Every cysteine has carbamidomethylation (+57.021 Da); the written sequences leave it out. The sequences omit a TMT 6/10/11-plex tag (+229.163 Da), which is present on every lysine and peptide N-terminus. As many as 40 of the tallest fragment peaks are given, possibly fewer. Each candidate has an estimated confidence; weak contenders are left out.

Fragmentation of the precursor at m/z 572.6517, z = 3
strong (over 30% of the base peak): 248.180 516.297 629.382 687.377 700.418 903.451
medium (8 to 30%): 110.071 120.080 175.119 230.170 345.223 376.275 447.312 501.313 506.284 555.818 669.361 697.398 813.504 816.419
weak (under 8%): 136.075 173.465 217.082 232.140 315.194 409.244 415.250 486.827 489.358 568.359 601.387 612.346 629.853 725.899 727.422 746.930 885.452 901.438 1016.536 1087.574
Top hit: ANTLAISEGEGVLGR
Estimated probability: 0.99
PTMs: only the fixed ones
Precursor mass error: -4.9 ppm
Explained intensity: 66%
Bond coverage: 11 of 14
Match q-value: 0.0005
Source protein: Methylenetetrahydrofolate reductase-like protein (CTHT_0065570, G0SG99)
Organism: Chaetomium thermophilum
Neutral mass: 1714.933 Da
Stretches of unproven order: A1-N2, G9-E10, G11-V12
Explained peaks: 175.12 y(1)+, 217.08 SE internal, 230.17 cleaved tag, 232.14 y(2)+, 345.22 y(3)+, 415.25 b(2)+, 501.31 y(5)+, 516.30 b(3)+, 601.39 a(4)+, 629.38 b(4)+, 669.36 y(7)-H2O+, 687.38 y(7)+, 700.42 b(5)+, 813.50 b(6)+, 816.42 y(8)+, 903.45 y(9)+, 1016.54 y(10)+, 1087.57 y(11)+

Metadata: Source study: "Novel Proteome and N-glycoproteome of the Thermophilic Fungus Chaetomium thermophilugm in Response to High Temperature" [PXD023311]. Taxon: Thermochaetoides thermophila. Recorded for this sample: strain: CGMCC 3.17990; material: mycelium; medium: CCM medium; time: 3 days growth; temperature: 30, 50 and 55 °C mixed in one TMT set; fraction: 16. For digestion, trypsin was used. Fragmentation was carried out by HCD, with Q Exactive Plus as the instrument.